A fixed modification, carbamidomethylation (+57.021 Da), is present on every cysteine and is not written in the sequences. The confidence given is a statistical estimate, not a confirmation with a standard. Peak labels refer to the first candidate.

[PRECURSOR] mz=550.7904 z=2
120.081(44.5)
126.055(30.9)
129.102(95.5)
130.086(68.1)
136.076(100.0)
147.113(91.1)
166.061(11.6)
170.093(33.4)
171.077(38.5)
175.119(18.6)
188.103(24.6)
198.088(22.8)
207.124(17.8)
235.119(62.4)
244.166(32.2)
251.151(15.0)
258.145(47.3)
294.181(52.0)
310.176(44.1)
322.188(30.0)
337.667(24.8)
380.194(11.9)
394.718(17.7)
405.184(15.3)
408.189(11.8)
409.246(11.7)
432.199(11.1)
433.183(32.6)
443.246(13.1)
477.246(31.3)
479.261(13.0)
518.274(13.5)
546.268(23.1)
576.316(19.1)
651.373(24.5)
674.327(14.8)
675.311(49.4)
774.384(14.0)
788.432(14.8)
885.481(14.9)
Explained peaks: 147.11 -> y1, 310.18 -> y2, 409.25 -> y3, 651.37 -> y5, 788.43 -> y6, 394.72 -> y6^2, 885.48 -> y7, 443.25 -> y7^2, 129.10 -> y1-H2O, 130.09 -> y1-NH3, 198.09 -> b2-H2O, 432.20 -> b4-H2O, 433.18 -> b4-NH3, 546.27 -> b5-NH3, 674.33 -> b6-H2O, 675.31 -> b6-NH3, 337.67 -> b6-H2O^2, 774.38 -> b7-NH3, 188.10 -> a2, 207.12 -> int(PH-CO), 235.12 -> int(PH), 251.15 -> int(HL), 380.19 -> int(HLE), 477.25 -> int(PHLE), 479.26 -> int(HLEV), 576.32 -> int(PHLEV), 136.08 -> Imm-Y
Peptide: QSPHLEVYK (0.99)
Mods: none; Elemental formula: C50H77N13O15; Precursor mass error: +0.0 ppm; Share of listed intensity explained: 70%; Bonds covered: 6 of 8; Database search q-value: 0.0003; Source protein: Chaperone protein HtpG (htpG, P61188); Position in protein: 456-464

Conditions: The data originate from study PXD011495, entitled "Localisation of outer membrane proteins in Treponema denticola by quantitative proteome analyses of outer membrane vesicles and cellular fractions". Derived from Treponema denticola ATCC 35405. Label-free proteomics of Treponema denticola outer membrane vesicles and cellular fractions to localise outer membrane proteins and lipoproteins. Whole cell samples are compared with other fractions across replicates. Sample conditions: strain: ATCC 35405. Protease: trypsin. Measured on Q Exactive (HCD).